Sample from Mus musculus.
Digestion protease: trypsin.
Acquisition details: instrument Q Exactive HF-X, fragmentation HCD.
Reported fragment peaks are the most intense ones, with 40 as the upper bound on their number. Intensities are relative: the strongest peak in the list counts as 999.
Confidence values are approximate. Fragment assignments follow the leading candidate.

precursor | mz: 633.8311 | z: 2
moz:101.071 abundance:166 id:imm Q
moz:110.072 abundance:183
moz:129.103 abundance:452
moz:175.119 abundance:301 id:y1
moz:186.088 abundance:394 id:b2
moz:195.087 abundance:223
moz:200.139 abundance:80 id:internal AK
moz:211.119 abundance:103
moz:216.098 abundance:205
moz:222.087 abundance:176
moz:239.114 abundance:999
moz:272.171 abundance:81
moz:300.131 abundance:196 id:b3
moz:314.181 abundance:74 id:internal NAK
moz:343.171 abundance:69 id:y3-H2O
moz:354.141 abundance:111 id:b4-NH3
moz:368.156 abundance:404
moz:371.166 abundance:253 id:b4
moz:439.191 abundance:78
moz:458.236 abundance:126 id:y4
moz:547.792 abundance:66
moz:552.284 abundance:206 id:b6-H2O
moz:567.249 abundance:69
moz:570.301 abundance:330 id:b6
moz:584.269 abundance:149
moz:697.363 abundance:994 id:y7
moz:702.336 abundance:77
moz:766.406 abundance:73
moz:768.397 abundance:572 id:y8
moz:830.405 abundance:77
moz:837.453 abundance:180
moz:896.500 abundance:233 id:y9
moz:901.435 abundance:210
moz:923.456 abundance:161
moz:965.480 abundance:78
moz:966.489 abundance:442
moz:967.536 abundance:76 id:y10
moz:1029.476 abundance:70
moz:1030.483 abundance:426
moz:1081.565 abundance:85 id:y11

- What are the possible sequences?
    GQNAKAPAAPADR (0.99)

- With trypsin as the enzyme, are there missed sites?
  1 skipped, after K5.

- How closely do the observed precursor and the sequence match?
  Taking 633.8311 as the calculated m/z, the error equals 0.0 ppm.

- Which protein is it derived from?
  Zinc finger CCCH domain-containing protein 18 (Zc3h18, Q0P678), residues 871 to 883.

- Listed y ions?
  y1, y4, y7, y8, y9, y10 and y11.